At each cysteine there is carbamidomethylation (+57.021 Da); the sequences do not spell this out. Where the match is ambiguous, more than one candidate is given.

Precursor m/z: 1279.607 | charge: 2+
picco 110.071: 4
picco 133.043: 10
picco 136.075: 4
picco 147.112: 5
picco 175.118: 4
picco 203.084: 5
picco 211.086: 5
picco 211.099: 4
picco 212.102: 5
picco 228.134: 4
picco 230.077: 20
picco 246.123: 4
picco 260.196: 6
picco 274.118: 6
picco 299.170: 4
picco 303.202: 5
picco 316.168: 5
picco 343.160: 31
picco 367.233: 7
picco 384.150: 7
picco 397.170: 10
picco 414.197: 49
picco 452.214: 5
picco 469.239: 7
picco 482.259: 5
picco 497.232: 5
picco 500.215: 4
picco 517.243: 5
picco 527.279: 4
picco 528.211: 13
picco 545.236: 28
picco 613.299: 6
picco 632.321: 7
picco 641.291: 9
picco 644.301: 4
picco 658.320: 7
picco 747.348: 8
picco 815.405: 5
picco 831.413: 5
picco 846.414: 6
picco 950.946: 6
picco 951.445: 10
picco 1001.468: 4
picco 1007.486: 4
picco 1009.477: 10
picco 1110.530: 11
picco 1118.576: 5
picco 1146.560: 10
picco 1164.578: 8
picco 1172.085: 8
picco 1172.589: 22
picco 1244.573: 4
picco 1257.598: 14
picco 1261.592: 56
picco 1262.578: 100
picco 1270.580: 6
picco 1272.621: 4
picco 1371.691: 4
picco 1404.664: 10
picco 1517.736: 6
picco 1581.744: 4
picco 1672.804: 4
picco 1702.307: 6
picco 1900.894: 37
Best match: DNIAMLPNGDLFFTYVDQEDIK, probability 0.98
Elemental formula: C115H172N26O38S | Theoretical neutral mass: 2557.2047 Da | Matched intensity: 51% | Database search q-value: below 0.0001 | Protein match: Fibronectin type III domain-containing protein-like (LOC116286544, A0A6P8GZP3) | Position in protein: 180-201 | Precursor neutral mass: 2557.199 Da
Identified fragments:
414.197 → b4
1900.894 → y16
343.160 → b3
545.236 → b5
230.077 → b2
1257.598 → y10
528.211 → b5-NH3
1110.530 → y9
951.445 → y16(2+) iso1
1404.664 → y11
397.170 → b4-NH3
1009.477 → y8
641.291 → b6-NH3
747.348 → y6
384.150 → int(PNGD)
632.321 → y5
658.320 → b6
950.946 → y16(2+)
260.196 → y2
1517.736 → y12
846.414 → y7
316.168 → int(IAM)
497.232 → int(PNGDL)
517.243 → a5
203.084 → int(AM)
147.112 → y1
212.102 → int(PN)
644.301 → int(PNGDLF)
299.170 → int(NIA)
228.134 → int(NI)
1007.486 → y17(2+)
136.075 → Y immonium

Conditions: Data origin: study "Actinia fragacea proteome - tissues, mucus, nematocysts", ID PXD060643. Species of origin: Actinia fragacea. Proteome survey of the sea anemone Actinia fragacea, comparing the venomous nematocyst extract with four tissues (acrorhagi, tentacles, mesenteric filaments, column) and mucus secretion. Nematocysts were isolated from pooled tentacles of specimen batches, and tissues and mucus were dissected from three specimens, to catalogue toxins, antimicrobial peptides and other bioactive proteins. Recorded for this sample: material: nematocysts; extract: SDT buffer protein extract, trypsin digest. The protein sample was treated with trypsin for digestion. The mass spectrometer used for acquisition was Q Exactive HF.